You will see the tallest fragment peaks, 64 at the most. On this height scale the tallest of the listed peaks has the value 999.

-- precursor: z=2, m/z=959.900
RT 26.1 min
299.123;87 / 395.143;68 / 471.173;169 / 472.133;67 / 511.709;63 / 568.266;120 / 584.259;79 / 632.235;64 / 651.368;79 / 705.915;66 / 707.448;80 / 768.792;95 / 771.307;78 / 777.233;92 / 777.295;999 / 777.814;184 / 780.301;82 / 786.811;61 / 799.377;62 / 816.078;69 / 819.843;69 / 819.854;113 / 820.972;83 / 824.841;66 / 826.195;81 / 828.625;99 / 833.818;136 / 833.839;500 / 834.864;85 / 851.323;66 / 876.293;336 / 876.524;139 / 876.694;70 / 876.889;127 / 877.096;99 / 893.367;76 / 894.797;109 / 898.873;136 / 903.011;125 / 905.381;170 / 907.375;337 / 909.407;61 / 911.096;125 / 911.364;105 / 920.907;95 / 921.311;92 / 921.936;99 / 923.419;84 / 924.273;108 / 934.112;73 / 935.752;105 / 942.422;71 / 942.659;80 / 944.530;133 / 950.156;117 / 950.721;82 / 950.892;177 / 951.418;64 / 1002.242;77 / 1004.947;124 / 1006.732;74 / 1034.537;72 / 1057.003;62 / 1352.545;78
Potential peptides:
1. PEDEIGHEDEAESDIFS: very high
Modifications: none
Molecular formula: C80H115N19O36
Monoisotopic mass: 1917.7752 Da
Explained intensity: 33%
Source protein: Complement component 1 Q subcomponent-binding protein, mitochondrial (C1qbp, O35658)
Location: 185-201
Taxon: Mus musculus
Identified fragments:
299.123;87 ? / 395.143;68 ? / 471.173;169 b4 / 472.133;67 ? / 511.709;63 b9^2+ / 568.266;120 y5 / 584.259;79 b5 / 632.235;64 ? / 651.368;79 ? / 705.915;66 ? / 707.448;80 ? / 768.792;95 ? / 771.307;78 ? / 777.233;92 ? / 777.295;999 b14^2+ / 777.814;184 ? / 780.301;82 ? / 786.811;61 ? / 799.377;62 ? / 816.078;69 ? / 819.843;69 ? / 819.854;113 ? / 820.972;83 ? / 824.841;66 b15-H2O^2+ / 826.195;81 ? / 828.625;99 ? / 833.818;136 ? / 833.839;500 b15^2+ / 834.864;85 ? / 851.323;66 ? / 876.293;336 ? / 876.524;139 ? / 876.694;70 ? / 876.889;127 ? / 877.096;99 ? / 893.367;76 ? / 894.797;109 ? / 898.873;136 ? / 903.011;125 ? / 905.381;170 ? / 907.375;337 b8 / 909.407;61 ? / 911.096;125 ? / 911.364;105 y16^2+ / 920.907;95 ? / 921.311;92 ? / 921.936;99 ? / 923.419;84 ? / 924.273;108 ? / 934.112;73 ? / 935.752;105 ? / 942.422;71 ? / 942.659;80 ? / 944.530;133 ? / 950.156;117 ? / 950.721;82 ? / 950.892;177 precursor-H2O^2+ / 951.418;64 ? / 1002.242;77 ? / 1004.947;124 ? / 1006.732;74 ? / 1034.537;72 ? / 1057.003;62 ? / 1352.545;78 ?

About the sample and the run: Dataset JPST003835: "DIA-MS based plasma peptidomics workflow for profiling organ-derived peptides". Sample origin: Mus musculus. The sample: material: liver; extract: endogenous peptide extract. Digestion protocol: none (no protease). MS instrument: timsTOF HT.